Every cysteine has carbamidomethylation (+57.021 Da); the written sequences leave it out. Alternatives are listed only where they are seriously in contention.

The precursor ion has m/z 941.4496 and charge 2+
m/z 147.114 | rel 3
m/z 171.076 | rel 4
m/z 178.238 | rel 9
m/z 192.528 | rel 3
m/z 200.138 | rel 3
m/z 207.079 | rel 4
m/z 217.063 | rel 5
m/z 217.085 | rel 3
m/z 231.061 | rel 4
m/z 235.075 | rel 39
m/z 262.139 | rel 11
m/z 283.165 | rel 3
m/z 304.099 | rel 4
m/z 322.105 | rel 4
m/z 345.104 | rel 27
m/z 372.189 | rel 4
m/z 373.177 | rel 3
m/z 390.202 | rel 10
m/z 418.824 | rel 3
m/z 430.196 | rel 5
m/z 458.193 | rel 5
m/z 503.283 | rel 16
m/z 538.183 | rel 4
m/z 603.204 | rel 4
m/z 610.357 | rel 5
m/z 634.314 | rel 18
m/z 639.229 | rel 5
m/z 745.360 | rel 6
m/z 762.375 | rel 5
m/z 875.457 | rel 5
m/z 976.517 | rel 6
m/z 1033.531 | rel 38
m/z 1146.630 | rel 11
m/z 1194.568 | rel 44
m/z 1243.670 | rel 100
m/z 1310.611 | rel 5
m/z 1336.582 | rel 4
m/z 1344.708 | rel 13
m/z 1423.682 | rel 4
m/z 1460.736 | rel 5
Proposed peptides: {"M[Oxidation]SSTDTPLGTLQMLQDK": "99%"}
Modified residues: oxidation on M1; Bonds covered: 14 of 16; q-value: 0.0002; Order taken from the database: M1-S2, T4-D5
What each peak is:
m/z 147.114 | rel 3 | ion y1
m/z 171.076 | rel 4 | ion b2-CH4SO
m/z 178.238 | rel 9 | ion n/a
m/z 192.528 | rel 3 | ion n/a
m/z 200.138 | rel 3 | ion n/a
m/z 207.079 | rel 4 | ion a2
m/z 217.063 | rel 5 | ion b2-H2O
m/z 217.085 | rel 3 | ion n/a
m/z 231.061 | rel 4 | ion n/a
m/z 235.075 | rel 39 | ion b2
m/z 262.139 | rel 11 | ion y2
m/z 283.165 | rel 3 | ion n/a
m/z 304.099 | rel 4 | ion b3-H2O
m/z 322.105 | rel 4 | ion b3
m/z 345.104 | rel 27 | ion n/a
m/z 372.189 | rel 4 | ion y3-H2O
m/z 373.177 | rel 3 | ion y3-NH3
m/z 390.202 | rel 10 | ion y3
m/z 418.824 | rel 3 | ion n/a
m/z 430.196 | rel 5 | ion n/a
m/z 458.193 | rel 5 | ion n/a
m/z 503.283 | rel 16 | ion y4
m/z 538.183 | rel 4 | ion b5
m/z 603.204 | rel 4 | ion n/a
m/z 610.357 | rel 5 | ion internal PLGTLQ
m/z 634.314 | rel 18 | ion y5
m/z 639.229 | rel 5 | ion b6
m/z 745.360 | rel 6 | ion y6-NH3
m/z 762.375 | rel 5 | ion y6
m/z 875.457 | rel 5 | ion y7
m/z 976.517 | rel 6 | ion y8
m/z 1033.531 | rel 38 | ion y9
m/z 1146.630 | rel 11 | ion y10
m/z 1194.568 | rel 44 | ion n/a
m/z 1243.670 | rel 100 | ion y11
m/z 1310.611 | rel 5 | ion n/a
m/z 1336.582 | rel 4 | ion n/a
m/z 1344.708 | rel 13 | ion y12
m/z 1423.682 | rel 4 | ion n/a
m/z 1460.736 | rel 5 | ion n/a

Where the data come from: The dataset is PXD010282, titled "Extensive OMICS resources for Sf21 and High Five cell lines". The study's record names Spodoptera frugiperda and Trichoplusia ni. The sample: strain: High Five; material: cells; extract: tryptic peptides, high pH reversed-phase prefractionated; method: MaxQuant Andromeda peak list, HCD FTMS. Cleaved with trypsin. Multiply charged fragments may be listed at their singly charged m/z, since the data were charge-deconvoluted.